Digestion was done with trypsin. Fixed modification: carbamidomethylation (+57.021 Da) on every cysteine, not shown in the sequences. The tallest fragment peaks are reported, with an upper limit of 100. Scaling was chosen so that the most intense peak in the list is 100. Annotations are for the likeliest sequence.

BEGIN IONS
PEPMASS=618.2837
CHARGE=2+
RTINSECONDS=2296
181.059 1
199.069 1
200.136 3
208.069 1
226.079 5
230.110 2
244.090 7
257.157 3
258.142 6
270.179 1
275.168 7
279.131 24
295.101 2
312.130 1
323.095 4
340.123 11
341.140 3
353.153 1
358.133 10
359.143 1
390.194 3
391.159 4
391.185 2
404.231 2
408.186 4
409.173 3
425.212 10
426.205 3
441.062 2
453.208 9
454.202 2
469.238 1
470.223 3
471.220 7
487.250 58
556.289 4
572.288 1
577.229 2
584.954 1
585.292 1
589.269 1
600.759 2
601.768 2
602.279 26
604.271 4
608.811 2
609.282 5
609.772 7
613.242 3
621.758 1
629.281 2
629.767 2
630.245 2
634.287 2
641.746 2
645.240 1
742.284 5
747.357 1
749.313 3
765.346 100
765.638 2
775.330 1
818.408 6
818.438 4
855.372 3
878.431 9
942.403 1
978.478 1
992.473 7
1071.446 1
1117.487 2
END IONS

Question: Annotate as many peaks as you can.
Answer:
| m/z | ion |
|---|---|
| 275.168 | y2 +QK |
| 390.194 | y3 +D |
| 487.250 | y4 +P |
| 602.279 | y5 +D |
| 765.346 | y6 +Y |
| 878.431 | y7 +I |
| 992.473 | y8 +N |
| 244.090 | b2 +EN |
| 358.133 | b3 +N |
| 471.220 | b4 +I |
| 634.287 | b5 +Y |
| 749.313 | b6 +D |
| 258.142 | y2-NH3 |
| 469.238 | y4-H2O |
| 470.223 | y4-NH3 |
| 226.079 | b2-H2O |
| 340.123 | b3-H2O |
| 453.208 | b4-H2O |
| 454.202 | b4-NH3 |
| 1071.446 | b9-H2O |
| 609.282 | precursor-H2O²⁺ |
| 609.772 | precursor-NH3²⁺ |

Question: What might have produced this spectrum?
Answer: ENNIYDPDQK
ID confidence: 99%
Next best: n/a

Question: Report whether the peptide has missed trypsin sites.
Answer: Missed sites: 0.

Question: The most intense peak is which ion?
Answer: m/z 765.346: y6, the last 6 residues (YDPDQK), charge 1+.

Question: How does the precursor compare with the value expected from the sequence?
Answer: Compared with the calculated m/z (618.2806), the error amounts to +5.1 ppm.